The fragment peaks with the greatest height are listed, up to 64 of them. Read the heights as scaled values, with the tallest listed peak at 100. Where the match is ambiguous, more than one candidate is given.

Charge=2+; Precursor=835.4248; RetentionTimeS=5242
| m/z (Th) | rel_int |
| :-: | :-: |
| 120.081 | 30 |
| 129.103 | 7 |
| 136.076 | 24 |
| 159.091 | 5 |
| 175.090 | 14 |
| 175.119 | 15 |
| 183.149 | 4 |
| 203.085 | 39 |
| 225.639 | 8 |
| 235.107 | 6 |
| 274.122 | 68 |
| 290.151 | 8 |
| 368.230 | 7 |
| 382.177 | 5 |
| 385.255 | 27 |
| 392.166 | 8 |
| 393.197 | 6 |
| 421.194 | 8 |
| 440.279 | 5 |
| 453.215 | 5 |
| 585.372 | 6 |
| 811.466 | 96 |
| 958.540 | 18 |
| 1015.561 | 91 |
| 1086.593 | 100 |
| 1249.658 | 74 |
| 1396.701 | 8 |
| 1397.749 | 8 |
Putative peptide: MAAFYAGFPETVPIR - secure, 99%
PTMs: none | Calculated monoisotopic mass: 1668.8334 Da | Precursor error: +1.0 ppm | Share of listed intensity explained: 93% | Backbone bonds with an ion: 10 of 14 | Organism: Solanum lycopersicum | Precursor neutral mass: 1668.835 Da | Stretches of unproven order: M1-A2, P9-E10, T11-V12, P13-I14
Identified fragments: [(175.119, "y1"), (385.255, "y3"), (585.372, "y5"), (811.466, "y7"), (958.540, "y8"), (1015.561, "y9"), (1086.593, "y10"), (1249.658, "y11"), (203.085, "b2"), (274.122, "b3"), (421.194, "b4"), (368.230, "y3-NH3"), (175.090, "a2"), (393.197, "a4"), (235.107, "YA internal"), (290.151, "AAF internal"), (382.177, "AFY internal"), (453.215, "AAFY internal"), (120.081, "imm(F)"), (136.076, "imm(Y)")]

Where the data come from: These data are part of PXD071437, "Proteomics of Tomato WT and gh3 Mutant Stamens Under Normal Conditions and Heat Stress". Material from Solanum lycopersicum was analysed. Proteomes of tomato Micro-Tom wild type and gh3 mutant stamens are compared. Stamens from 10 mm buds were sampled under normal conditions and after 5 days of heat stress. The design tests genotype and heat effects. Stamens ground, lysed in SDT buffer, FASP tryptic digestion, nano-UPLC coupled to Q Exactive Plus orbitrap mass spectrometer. Sample conditions: strain: Micro-Tom; material: stamens from 10 mm floral buds. Protease used: trypsin.